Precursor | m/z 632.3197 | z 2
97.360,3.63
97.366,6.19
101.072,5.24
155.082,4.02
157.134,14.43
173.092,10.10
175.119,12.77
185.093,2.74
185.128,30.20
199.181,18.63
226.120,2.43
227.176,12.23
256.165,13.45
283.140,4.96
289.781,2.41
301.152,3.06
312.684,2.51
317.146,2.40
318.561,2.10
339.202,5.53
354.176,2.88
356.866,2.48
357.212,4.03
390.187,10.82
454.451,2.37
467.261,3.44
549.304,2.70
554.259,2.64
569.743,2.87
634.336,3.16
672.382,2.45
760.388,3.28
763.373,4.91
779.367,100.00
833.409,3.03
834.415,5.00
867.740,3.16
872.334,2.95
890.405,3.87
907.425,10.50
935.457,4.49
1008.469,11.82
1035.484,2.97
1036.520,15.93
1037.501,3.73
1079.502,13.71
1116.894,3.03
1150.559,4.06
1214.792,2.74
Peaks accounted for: immonium Q = 101.072 | int. AT-H2O = 155.082 | a2 = 157.134 | int. AT = 173.092 | y1 = 175.119 | b2 = 185.128 | int. QP = 226.120 | b3 = 256.165 | int. ATQ-H2O = 283.140 | int. ATQ = 301.152 | b4-H2O = 339.202 | int. QPQ = 354.176 | b4 = 357.212 | y6^2 = 390.187 | b5-H2O = 467.261 | y4 = 554.259 | y6 = 779.367 | y7-NH3 = 890.405 | y7 = 907.425 | y8 = 1008.469 | y9 = 1079.502
Match: LAATQPQEYSR
Match probability: 99%
Close rivals: none in contention
Formula: C54H86N16O19; Calculated mass: 1262.6255 Da; Error: -0.5 ppm; From protein: DUF475 domain-containing protein (Pden_2194, A1B442); Residues: 111-121; Protein's organism: Paracoccus denitrificans; Neutral mass: 1262.625 Da

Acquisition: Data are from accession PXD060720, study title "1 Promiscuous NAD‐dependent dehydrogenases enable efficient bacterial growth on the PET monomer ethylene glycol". Source organism: Paracoccus denitrificans SD1. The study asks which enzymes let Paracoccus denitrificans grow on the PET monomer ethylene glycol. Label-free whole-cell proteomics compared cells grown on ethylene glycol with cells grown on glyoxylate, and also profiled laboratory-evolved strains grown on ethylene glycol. Recorded for this sample: material: cells. The proteins underwent trypsin digestion. The instrument was Orbitrap Exploris 480, and the fragmentation method was HCD.